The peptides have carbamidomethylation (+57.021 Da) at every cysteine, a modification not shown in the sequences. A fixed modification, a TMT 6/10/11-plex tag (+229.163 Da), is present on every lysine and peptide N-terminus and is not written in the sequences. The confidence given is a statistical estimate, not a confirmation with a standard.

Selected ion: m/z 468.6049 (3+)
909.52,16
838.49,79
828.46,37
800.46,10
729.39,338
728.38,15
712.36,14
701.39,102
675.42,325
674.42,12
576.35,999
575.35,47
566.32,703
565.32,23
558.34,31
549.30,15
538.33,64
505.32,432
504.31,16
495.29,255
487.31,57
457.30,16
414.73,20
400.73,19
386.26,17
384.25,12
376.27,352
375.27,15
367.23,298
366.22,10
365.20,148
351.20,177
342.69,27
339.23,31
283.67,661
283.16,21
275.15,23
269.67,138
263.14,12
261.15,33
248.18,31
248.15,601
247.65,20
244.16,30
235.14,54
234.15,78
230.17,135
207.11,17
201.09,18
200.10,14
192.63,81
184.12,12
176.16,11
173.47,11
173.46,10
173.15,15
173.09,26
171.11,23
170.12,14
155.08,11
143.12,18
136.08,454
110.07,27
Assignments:
110.07: H immonium
136.08: Y immonium
143.12: int(VA-CO)
171.11: int(VA)
173.09: int(AE-CO)
184.12: b1++
200.10: int(QA)
201.09: int(AE)
230.17: intact tag
235.14: int(YV-CO)
244.16: y2-H2O++
248.15: b2++
263.14: int(YV)
275.15: b3-NH3++
283.67: b3++
339.23: a1
365.20: b4++
367.23: b1
376.27: y1
414.73: b5++
487.31: y2-H2O
495.29: b2
505.32: y2
538.33: a3
549.30: b3-NH3
558.34: y3-H2O
566.32: b3
576.35: y3
675.42: y4
701.39: a4
712.36: b4-NH3
729.39: b4
800.46: a5
828.46: b5
838.49: y5
909.52: y6
Likeliest peptide: HQAYVAEK
Confidence: secure
Close rivals: none
Mods: only the fixed ones | Chemical formula: C58[13C]8H104N14[15N]2O17 | Precursor error: -3.3 ppm | Bonds covered: 7 of 7 | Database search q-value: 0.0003 | Source protein: Fructose-bisphosphate aldolase (CTHT_0050360, G0SD09)

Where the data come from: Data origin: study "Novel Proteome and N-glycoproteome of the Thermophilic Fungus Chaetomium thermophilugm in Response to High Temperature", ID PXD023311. Organism of origin: Thermochaetoides thermophila. The sample: strain: CGMCC 3.17990; material: mycelium; medium: CCM medium; time: 3 days growth; temperature: 30, 50 and 55 °C mixed in one TMT set; fraction: 18. Enzyme used for proteolysis: trypsin. Instrument = Q Exactive Plus; fragmentation = HCD.